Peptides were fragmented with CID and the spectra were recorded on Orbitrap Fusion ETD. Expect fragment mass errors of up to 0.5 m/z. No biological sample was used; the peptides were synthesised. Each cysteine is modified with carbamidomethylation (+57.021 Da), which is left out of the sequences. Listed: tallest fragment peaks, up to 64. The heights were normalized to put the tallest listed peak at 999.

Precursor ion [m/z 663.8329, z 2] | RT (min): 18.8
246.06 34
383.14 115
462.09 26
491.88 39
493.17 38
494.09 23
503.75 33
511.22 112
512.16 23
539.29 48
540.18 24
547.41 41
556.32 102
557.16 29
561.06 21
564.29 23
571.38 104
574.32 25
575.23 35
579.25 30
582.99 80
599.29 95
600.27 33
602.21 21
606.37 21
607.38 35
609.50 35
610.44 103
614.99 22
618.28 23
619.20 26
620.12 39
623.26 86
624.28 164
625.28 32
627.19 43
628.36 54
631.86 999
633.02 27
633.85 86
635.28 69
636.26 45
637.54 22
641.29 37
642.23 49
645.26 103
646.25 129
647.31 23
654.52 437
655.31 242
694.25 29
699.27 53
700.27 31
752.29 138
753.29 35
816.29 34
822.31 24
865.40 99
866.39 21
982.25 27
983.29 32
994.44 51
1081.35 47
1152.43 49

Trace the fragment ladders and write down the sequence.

A neutral mass of 1325.651 Da follows from the precursor at m/z 663.8329 with charge 2+.

y ladder from the C-terminus, baseline water + proton = 19.018:
y2 246.06: +227.04 = tentatively A + R, or K/Q + V, or L/I + N, order unknown
y3 383.14: +137.08 = H
y4 511.22: +128.08 = K/Q
y5 624.28: +113.06 = L/I
y6 752.29: +128.01 = K/Q
y7 865.40: +113.11 = L/I
y8 994.44: +129.04 = E
MH+ minus the last y ion: 332.22 = an open gap

The b ions, taken from the N-terminus, build up from a proton (1.007):
b 462.09: +461.08 = an open gap
b 575.23: +113.14 = L/I
b 816.29: +241.06 = tentatively K/Q + L/I, order unknown
b 1081.35: +265.06 = tentatively H + K/Q, order unknown
b 1152.43: +71.08 = A
Gap between the last b ion and the whole peptide (MH+, less water): 156.22 = R

Sequence with mass gaps: [332.22]EL(K/Q)L(K/Q)HAR. Mass does not tell L from I, so L stands for either.

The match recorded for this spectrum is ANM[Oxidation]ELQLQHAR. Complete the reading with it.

The gap of 332.22 is ANM[Oxidation], calculated 332.115.
Calculated mass 1325.651 Da; observed 1325.651 Da.

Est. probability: 0.99
Annotated peaks: 654.52 (prec-H2O++); 624.28 (y5); 752.29 (y6); 383.14 (y3); 511.22 (y4); 571.38 (y9++); 865.40 (y7); 994.44 (y8); 1152.43 (b10); 1081.35 (b9); 493.17 (y4-H2O); 753.29 (y6 13C); 575.23 (b5); 816.29 (b7); 246.06 (y2); 625.28 (y5 13C); 462.09 (b4); 512.16 (y4 13C); 866.39 (y7 13C)